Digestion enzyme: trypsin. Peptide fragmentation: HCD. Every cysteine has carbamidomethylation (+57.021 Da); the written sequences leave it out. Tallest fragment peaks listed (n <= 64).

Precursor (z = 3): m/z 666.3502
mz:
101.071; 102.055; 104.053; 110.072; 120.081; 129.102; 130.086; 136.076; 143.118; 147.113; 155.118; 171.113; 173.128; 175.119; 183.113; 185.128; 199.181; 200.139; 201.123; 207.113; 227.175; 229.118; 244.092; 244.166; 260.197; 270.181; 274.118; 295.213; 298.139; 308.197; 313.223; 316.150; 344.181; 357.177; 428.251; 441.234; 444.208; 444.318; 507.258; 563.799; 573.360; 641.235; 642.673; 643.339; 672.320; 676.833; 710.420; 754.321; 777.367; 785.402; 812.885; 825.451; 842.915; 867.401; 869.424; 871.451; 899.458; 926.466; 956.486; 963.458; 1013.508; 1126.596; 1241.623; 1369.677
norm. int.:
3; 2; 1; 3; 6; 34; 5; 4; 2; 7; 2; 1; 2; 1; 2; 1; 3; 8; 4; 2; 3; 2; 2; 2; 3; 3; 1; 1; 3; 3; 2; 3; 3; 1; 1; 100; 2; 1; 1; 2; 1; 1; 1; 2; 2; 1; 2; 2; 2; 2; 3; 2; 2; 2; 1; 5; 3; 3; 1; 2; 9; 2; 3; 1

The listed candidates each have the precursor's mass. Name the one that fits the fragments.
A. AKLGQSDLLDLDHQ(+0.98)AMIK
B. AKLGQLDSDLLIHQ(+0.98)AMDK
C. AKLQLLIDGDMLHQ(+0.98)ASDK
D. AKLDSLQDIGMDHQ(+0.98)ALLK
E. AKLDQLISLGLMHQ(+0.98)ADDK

D, that is, AKLDSLQDIGMDHQ(+0.98)ALLK. Matches among the b and y ions: 8 for A, 6 for B, 5 for C, 23 for D and 7 for E.

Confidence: 99%
Marked peaks: 147.11 (y1), 260.20 (y2), 444.32 (y4), 573.36 (y5), 710.42 (y6), 825.45 (y7), 956.49 (y8), 1013.51 (y9), 507.26 (y9^2+), 1126.60 (y10), 563.80 (y10^2+), 1241.62 (y11), 1369.68 (y12), 785.40 (y14^2+), 842.92 (y15^2+), 899.46 (y16^2+), 642.67 (y17^3+), 200.14 (b2), 313.22 (b3), 428.25 (b4), 871.45 (b8), 777.37 (b14^2+), 812.89 (b15^2+), 869.42 (b16^2+), 129.10 (y1-H2O), 130.09 (y1-NH3), 676.83 (y12-NH3^2+), 183.11 (b2-NH3), 295.21 (b3-H2O), 298.14 (internal-LDS-H2O), 316.15 (internal-LDS), 357.18 (internal-LQD), 444.21 (internal-DSLQ), 101.07 (immonium Q), 104.05 (immonium M), 110.07 (immonium H)